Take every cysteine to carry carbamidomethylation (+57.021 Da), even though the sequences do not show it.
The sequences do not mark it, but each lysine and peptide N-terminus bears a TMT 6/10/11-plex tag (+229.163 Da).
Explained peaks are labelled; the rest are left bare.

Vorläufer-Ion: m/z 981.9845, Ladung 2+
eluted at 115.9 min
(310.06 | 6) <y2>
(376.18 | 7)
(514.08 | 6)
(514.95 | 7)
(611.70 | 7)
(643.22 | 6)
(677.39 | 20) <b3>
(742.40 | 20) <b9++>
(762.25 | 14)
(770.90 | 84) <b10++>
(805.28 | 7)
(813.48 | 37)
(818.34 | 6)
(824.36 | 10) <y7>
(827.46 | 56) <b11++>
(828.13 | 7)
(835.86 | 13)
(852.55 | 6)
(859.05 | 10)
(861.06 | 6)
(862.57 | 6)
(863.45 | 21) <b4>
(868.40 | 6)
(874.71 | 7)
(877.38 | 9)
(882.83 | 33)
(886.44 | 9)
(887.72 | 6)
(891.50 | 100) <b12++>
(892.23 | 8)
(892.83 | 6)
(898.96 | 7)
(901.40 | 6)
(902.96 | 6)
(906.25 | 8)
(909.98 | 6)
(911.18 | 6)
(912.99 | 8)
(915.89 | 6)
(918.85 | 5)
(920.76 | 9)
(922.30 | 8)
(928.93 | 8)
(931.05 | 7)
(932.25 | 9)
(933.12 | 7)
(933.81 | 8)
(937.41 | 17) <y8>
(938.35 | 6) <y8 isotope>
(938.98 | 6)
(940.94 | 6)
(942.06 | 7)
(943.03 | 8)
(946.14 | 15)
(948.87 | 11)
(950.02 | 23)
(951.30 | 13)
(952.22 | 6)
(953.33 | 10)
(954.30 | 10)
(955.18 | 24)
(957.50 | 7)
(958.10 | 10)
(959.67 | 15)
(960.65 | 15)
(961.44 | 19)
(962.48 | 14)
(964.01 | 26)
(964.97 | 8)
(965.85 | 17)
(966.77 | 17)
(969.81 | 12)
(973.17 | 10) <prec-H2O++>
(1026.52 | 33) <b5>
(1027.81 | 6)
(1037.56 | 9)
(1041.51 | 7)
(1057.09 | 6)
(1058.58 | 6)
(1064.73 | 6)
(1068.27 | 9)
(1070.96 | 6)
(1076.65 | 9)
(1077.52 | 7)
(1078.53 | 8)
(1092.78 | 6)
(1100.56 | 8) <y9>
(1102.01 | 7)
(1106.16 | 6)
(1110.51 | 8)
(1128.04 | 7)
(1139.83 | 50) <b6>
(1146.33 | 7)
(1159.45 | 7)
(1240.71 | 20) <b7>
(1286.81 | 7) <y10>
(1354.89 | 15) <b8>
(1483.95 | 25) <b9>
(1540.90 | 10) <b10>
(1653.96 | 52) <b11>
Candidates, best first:
#1 HFYWYLTNEGIQY | confident
Error: +1.5 ppm
Bond coverage: 10 of 12
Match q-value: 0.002
Neutral mass: 1961.954 Da
Specificity: one end was not made by the enzyme
Order taken from the database: H1-Y3

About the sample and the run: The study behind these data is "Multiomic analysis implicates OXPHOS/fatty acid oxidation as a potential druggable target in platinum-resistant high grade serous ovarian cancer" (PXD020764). Sample source (organism): Homo sapiens. Conditions of this sample: material: cells; health: high grade serous ovarian cancer; extract: acetyl-lysine peptide enrichment (acetylome); multiplexed conditions: cell line pairs (platinum-sensitive and resistant), carboplatin 8 h, 24 h or vehicle, plus bridge channel. Protease used: trypsin. MS2 spectra: CID, acquired on Orbitrap Fusion. The fragment scans are low resolution (about ±0.5 m/z).